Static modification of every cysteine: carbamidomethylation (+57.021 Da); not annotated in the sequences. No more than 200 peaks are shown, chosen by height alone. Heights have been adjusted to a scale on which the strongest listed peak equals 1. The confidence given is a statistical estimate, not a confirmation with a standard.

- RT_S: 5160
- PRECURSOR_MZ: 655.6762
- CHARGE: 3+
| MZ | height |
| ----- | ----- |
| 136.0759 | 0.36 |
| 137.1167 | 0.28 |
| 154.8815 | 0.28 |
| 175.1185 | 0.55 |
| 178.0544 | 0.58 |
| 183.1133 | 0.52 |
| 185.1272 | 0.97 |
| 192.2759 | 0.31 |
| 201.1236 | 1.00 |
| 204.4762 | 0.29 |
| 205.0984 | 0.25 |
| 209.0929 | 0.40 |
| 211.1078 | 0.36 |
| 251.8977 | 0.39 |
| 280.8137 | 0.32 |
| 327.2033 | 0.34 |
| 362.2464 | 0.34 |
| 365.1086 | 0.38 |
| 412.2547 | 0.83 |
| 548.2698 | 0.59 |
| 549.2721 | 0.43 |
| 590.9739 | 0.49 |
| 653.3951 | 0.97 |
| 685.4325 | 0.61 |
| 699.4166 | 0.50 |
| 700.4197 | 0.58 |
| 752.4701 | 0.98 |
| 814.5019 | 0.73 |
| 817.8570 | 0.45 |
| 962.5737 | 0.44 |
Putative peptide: EVFFM(+15.99)NTQSIVQLVQR(+10.01) (medium)
Fragment annotation:
201.1236,a2
752.4701,y6
185.1272,y1
653.3951,y5
412.2547,y3
211.1078,b2-H2O
327.2033,y5 2+

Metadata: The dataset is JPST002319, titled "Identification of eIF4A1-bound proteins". Biological source: Homo sapiens. Recorded for this sample: strain: HEK293; material: cells; extract: streptavidin pulldown; silac mix: light naive cells vs heavy SBP-tagged eIF4A1-expressing cells. Proteolytic enzyme: trypsin. Recorded on Q Exactive.